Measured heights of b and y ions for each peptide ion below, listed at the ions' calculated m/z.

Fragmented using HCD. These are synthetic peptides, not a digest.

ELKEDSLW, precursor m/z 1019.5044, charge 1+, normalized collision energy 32
(205.097,10.0) "y1+"
(243.134,13.0) "b2+"
(318.181,11.0) "y2+"
(371.229,29.0) "b3+"
(500.271,74.0) "b4+"
(615.298,52.0) "b5+"
(702.330,48.0) "b6+"
(777.378,66.0) "y6+"
(815.415,100.0) "b7+"

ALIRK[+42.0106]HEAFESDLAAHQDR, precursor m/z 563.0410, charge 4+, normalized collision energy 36
(175.119,26.0) "y1+"
(185.128,17.0) "b2+"
(278.135,33.0) "y4++"
(290.146,5.0) "y2+"
(313.654,19.0) "y5++"
(349.172,16.0) "y6++"
(381.243,14.0) "b6++"
(405.714,19.0) "y7++"
(418.204,31.0) "y3+"
(445.764,62.0) "b7++"
(454.314,6.0) "b4+"
(481.283,53.0) "b8++"
(506.744,6.0) "y9++"
(554.817,21.0) "b9++"
(555.263,58.0) "y4+"
(619.338,24.0) "b10++"
(626.300,61.0) "y5+"
(662.854,9.0) "b11++"
(680.318,5.0) "y12++"
(697.338,46.0) "y6+"
(720.367,100.0) "b12++"
(761.478,16.0) "b6+"
(776.910,5.0) "b13++"
(810.422,16.0) "y7+"
(890.521,9.0) "b7+"
(925.449,7.0) "y8+"
(961.558,5.0) "b8+"
(1012.481,17.0) "y9+"

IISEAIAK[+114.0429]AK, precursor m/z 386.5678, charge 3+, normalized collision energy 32
(147.113,7.0) "y1+"
(218.150,26.0) "y2+"
(227.175,20.0) "b2+"
(266.166,2.0) "y4++"
(443.250,8.0) "b4+"
(460.288,48.0) "y3+"
(514.287,8.0) "b5+"
(531.325,100.0) "y4+"
(644.409,16.0) "y5+"
(715.446,18.0) "y6+"
(844.489,3.0) "y7+"
(931.521,5.0) "y8+"

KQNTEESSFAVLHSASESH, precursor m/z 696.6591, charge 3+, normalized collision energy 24
(156.077,100.0) "y1+"
(243.109,60.0) "y2+"
(377.659,60.0) "y7++"
(434.201,40.0) "y8++"
(459.183,10.0) "y4+"
(483.736,20.0) "y9++"
(519.254,10.0) "y10++"
(526.238,10.0) "b9++"
(530.221,30.0) "y5+"
(561.757,30.0) "b10++"
(611.291,30.0) "b11++"
(617.253,90.0) "y6+"
(636.304,10.0) "y12++"
(679.820,10.0) "y13++"
(736.362,60.0) "b13++"
(744.342,30.0) "y14++"
(754.311,100.0) "y7+"
(779.878,30.0) "b14++"
(858.913,10.0) "b16++"
(859.387,20.0) "y16++"
(867.396,60.0) "y8+"
(904.401,10.0) "b8+"
(916.408,60.0) "y17++"
(923.434,60.0) "b17++"
(966.464,30.0) "y9+"
(966.950,80.0) "b18++"
(980.438,40.0) "y18++"
(1037.501,10.0) "y10+"
(1122.506,40.0) "b10+"
(1221.575,20.0) "b11+"
(1334.659,10.0) "b12+"